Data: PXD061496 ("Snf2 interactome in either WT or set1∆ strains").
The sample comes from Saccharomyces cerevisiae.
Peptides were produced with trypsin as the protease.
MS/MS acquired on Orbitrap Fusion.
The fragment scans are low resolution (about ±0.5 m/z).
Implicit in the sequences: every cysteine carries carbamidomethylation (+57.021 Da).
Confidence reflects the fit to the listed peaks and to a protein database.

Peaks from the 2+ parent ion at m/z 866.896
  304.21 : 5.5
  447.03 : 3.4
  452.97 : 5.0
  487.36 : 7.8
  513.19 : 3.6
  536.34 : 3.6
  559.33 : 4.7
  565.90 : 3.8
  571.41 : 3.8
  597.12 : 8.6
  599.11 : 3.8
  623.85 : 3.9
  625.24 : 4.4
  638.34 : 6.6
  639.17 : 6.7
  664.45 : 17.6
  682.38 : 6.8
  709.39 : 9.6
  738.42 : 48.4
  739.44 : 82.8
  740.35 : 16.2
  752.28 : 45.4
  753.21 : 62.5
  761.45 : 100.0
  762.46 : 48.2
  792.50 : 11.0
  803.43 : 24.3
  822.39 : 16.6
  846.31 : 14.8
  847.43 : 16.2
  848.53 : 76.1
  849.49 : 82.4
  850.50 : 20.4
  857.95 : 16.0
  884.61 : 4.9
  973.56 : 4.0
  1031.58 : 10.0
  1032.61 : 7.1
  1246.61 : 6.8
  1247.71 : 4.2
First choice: [Formyl]-SGSNISQGQSSTGHTTR 20% / S[Formyl]GSNISQGQSSTGHTTR 10% / SGS[Formyl]NISQGQSSTGHTTR 10%
Annotated peaks for the leading candidate: 571.41 is y5, 846.31 is y8, 1031.58 is y10, 1246.61 is y12, 623.85 is y12++, 487.36 is b5, 857.95 is prec-H2O++, 1032.61 is y10 13C, 1247.71 is y12 13C